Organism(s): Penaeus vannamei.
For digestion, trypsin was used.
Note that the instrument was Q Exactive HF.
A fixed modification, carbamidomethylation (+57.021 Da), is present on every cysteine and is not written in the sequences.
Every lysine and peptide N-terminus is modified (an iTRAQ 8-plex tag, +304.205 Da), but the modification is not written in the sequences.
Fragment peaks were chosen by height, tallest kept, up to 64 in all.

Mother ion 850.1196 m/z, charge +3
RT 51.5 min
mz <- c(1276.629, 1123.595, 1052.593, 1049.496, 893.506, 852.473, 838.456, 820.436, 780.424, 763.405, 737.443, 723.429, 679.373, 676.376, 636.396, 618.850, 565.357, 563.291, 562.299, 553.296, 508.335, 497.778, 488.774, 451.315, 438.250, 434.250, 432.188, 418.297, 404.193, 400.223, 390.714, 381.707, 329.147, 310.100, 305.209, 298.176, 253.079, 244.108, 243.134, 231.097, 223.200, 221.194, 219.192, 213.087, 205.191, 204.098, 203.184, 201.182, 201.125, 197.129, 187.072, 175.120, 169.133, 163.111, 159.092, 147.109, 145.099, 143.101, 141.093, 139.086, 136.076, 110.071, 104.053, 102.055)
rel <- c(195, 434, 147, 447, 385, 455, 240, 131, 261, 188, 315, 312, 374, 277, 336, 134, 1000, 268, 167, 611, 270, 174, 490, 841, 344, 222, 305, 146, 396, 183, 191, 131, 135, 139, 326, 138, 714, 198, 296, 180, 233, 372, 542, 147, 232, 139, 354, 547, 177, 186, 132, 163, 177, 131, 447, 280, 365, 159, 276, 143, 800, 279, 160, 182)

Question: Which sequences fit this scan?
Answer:
* M(ox)QVTITELEMSLDTANK, probability 0.99

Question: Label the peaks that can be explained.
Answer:
  451.315 y1 +K
  565.357 y2 +N
  636.396 y3 +A
  737.443 y4 +T
  852.473 y5 +D
  1052.593 y7 +SL
  679.373 b3 +M(ox)QV
  780.424 b4 +T
  893.506 b5 +I
  1123.595 b7 +TE
  562.299 b2-18
  102.055 immonium E
  104.053 immonium M

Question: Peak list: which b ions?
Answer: b3, b4, b5 and b7.

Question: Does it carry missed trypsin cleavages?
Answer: Count: 0.

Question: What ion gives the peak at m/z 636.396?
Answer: m/z 636.396 represents y3, namely the last 3 residues (ANK), charge 1+.